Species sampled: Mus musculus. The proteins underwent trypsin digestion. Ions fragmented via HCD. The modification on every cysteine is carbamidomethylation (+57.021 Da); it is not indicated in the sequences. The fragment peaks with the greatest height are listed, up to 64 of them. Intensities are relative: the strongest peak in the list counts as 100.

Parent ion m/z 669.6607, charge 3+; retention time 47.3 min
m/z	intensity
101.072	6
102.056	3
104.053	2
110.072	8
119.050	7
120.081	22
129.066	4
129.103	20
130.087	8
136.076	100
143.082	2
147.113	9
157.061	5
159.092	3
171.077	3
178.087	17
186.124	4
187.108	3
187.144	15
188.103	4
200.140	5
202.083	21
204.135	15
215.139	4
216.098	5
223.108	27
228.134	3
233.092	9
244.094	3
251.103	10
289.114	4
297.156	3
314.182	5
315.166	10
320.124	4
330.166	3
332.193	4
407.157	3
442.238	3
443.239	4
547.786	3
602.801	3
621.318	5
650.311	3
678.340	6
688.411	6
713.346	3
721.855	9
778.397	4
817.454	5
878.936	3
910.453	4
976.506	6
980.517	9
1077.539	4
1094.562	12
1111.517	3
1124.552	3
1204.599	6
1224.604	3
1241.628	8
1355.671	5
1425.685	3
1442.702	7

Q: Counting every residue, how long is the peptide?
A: 17 amino acid residues.

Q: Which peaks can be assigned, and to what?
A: imm. Q = 101.072, imm. E = 102.056, imm. F = 120.081, y1-18 = 129.103, y1-17 = 130.087, imm. Y = 136.076, y1 = 147.113, y2-18 = 186.124, y2-17 = 187.108, internal-NL-28 = 200.140, internal-SN = 202.083, y2 = 204.135, a2 = 223.108, internal-NL = 228.134, b2-18 = 233.092, b2 = 251.103, internal-SSN = 289.114, y3-18 = 314.182, y3-17 = 315.166, b3-18 = 320.124, y3 = 332.193, internal-NYE = 407.157, y9^2+ = 547.786, y10^2+ = 621.318, y11^2+ = 678.340, y6 = 688.411, y12-17^2+ = 713.346, y12^2+ = 721.855, y13^2+ = 778.397, y7 = 817.454, y15^2+ = 878.936, y8 = 980.517, y9-17 = 1077.539, y9 = 1094.562, y10-17 = 1224.604, y10 = 1241.628, y11 = 1355.671, y12-17 = 1425.685, y12 = 1442.702

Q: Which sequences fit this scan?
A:
* YSSNLSNFNYERSLQGK	almost certain, 99%

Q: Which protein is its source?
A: Apoptosis inhibitor 5 (Api5, O35841), residues 488 to 504.